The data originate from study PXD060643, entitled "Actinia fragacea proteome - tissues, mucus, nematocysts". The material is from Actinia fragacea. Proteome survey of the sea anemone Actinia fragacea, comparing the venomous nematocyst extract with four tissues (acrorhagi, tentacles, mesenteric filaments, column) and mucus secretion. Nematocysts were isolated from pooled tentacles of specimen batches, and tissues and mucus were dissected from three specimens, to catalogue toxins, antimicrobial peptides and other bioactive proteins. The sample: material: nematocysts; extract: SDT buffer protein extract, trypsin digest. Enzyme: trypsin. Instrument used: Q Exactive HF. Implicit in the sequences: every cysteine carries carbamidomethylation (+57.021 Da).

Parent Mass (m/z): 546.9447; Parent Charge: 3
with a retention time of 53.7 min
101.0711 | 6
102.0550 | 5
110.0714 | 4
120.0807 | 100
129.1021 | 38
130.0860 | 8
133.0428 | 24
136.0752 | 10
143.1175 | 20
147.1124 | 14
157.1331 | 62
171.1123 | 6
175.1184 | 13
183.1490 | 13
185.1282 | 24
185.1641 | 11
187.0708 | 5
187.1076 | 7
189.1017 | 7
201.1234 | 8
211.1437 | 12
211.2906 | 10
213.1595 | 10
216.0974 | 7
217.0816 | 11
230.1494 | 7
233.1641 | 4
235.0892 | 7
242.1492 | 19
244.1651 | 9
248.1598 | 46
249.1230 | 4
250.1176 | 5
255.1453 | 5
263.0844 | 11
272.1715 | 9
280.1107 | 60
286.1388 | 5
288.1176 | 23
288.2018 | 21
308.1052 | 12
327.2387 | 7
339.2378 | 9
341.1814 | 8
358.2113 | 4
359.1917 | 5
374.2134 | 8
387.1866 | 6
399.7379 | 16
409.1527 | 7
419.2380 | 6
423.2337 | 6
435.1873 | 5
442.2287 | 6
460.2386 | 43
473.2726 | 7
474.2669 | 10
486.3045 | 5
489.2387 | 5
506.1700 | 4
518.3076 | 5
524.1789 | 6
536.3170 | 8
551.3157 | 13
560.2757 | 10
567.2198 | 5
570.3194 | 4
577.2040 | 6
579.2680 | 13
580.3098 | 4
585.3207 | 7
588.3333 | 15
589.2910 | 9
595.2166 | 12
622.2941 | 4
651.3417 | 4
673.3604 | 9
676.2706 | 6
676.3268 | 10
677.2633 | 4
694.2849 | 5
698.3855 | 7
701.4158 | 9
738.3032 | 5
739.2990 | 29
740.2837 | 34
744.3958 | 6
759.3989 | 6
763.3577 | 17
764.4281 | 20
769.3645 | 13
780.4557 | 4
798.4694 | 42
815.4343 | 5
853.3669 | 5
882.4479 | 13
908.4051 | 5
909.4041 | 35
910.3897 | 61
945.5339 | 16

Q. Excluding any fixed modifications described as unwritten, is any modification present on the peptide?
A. Nope.

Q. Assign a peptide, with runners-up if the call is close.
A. CFTDAVFPIKPDTK [99%]

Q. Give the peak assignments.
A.
- y1+, 147.1124
- y2+, 248.1598
- y4+, 460.2386
- y5+, 588.3333
- y6+, 701.4158
- y7+, 798.4694
- y7++, 399.7379
- y8+, 945.5339
- y8++, 473.2726
- b2+, 308.1052
- b3+, 409.1527
- b4+, 524.1789
- b5+, 595.2166
- b6+, 694.2849
- y1-H2O+, 129.1021
- y1-NH3+, 130.0860
- y2-H2O+, 230.1494
- y4-H2O+, 442.2287
- y5-H2O+, 570.3194
- y7-H2O+, 780.4557
- b4-H2O+, 506.1700
- b5-H2O+, 577.2040
- b6-H2O+, 676.2706
- a1+, 133.0428
- a2+, 280.1107
- a5+, 567.2198
- int. DAV, 286.1388
- int. TDA, 288.1176
- int. PIK, 339.2378
- int. KPD, 341.1814
- int. FPI, 358.2113
- int. TDAV, 387.1866
- int. FTDA, 435.1873
- int. FPIK, 486.3045
- int. PIKPD, 551.3157
- immonium F, 120.0807

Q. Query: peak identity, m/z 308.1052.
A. The m/z 308.1052 peak is b2+, meaning the first 2 residues (CF), charge 1+.

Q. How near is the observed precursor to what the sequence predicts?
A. Referenced to the computed m/z of 546.9447, the error is 0.0 ppm.